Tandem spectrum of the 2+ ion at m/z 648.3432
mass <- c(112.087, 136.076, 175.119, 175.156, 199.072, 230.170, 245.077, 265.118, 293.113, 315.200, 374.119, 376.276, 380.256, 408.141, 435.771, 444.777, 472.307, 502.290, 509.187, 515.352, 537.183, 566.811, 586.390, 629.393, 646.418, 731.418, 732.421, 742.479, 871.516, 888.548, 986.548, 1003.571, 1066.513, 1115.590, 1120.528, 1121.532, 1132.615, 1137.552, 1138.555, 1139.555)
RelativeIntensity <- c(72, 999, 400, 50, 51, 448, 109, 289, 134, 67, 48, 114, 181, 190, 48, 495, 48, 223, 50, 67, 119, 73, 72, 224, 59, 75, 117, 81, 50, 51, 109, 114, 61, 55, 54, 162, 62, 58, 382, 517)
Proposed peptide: YEDEINK(+229.16)R
P(correct): 99%
Elemental formula: C53[13C]4H91N14[15N]O19
Theoretical neutral mass: 1294.6720 Da
Error: -0.1 ppm
Explained intensity: 73%
Cleavages seen: 6 of 7
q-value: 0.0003
Precursor neutral mass: 1294.672 Da
Fragment assignments:
175.119  y1
646.418  y3
380.256  y4 2+
888.548  y5
444.777  y5 2+
1003.571  y6
502.290  y6 2+
1132.615  y7
566.811  y7 2+
293.113  b2
408.141  b3
537.183  b4
515.352  y2-NH3
629.393  y3-NH3
742.479  y4-NH3
871.516  y5-NH3
435.771  y5-H2O 2+
986.548  y6-NH3
1115.590  y7-NH3
265.118  a2
509.187  a4
245.077  internal ED
374.119  internal EDE
472.307  internal NK(+229.16)
112.087  immonium R-NH3
136.076  immonium Y
230.170  cleaved tag

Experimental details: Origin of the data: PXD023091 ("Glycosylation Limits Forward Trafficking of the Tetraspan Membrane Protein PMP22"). The origin of the sample is Homo sapiens. Conditions of this sample: strain: HEK293; material: cell lysate; treatment: anti-myc co-immunoprecipitation (PMP22 bait); extract: anti-myc immunoprecipitate; method: TMT 6-plex, MudPIT LC-MS/MS. Peptides were generated by digestion with trypsin. Fragmented by HCD.